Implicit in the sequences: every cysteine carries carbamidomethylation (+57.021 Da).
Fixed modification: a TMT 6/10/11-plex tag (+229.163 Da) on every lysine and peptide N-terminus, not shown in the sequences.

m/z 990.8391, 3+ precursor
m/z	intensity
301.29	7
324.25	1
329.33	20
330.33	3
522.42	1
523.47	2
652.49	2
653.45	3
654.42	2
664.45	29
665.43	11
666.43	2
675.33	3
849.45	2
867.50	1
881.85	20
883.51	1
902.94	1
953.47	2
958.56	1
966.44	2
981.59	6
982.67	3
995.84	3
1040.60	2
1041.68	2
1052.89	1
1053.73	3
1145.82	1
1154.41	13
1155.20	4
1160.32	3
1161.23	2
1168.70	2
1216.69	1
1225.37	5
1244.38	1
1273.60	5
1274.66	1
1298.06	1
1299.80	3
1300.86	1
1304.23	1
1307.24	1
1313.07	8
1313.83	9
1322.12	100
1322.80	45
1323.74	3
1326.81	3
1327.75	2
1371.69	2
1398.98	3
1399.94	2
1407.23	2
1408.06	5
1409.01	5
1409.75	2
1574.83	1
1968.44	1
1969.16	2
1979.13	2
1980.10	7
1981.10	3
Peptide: VPPETIDSVIVGNVMQSSSDAAYLAR with a sodium ion in place of a proton (+21.982 Da); the site is not settled (confidence 90%)
Source protein: 3-ketoacyl-CoA thiolase, mitochondrial (Acaa2, Q8BWT1)
Protein positions: 46-71
Peaks accounted for: 1322.12 = y(25)++; 664.45 = y(6); 329.33 = b(1); 1154.41 = b(20)++; 665.43 = y(6) isotope; 1313.07 = y(25)-H2O++ or y(25)-NH3++; 301.29 = a(1); 1273.60 = y(24)++; 1299.80 = y(12); 1160.32 = y(22)++; 652.49 = b(4); 1040.60 = y(10); 1300.86 = y(12) isotope

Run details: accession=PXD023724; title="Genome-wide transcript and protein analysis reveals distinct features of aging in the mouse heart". The sample was sourced from Mus musculus. Sample details: strain: Diversity Outbred; material: heart; mixed in run: 10 mice of ages 6, 12 and 18 months, both sexes. Proteins were cut into peptides with trypsin. Spectra were acquired by CID fragmentation; the instrument was Orbitrap Fusion. Fragment masses are of low resolution, good to about 0.5 m/z.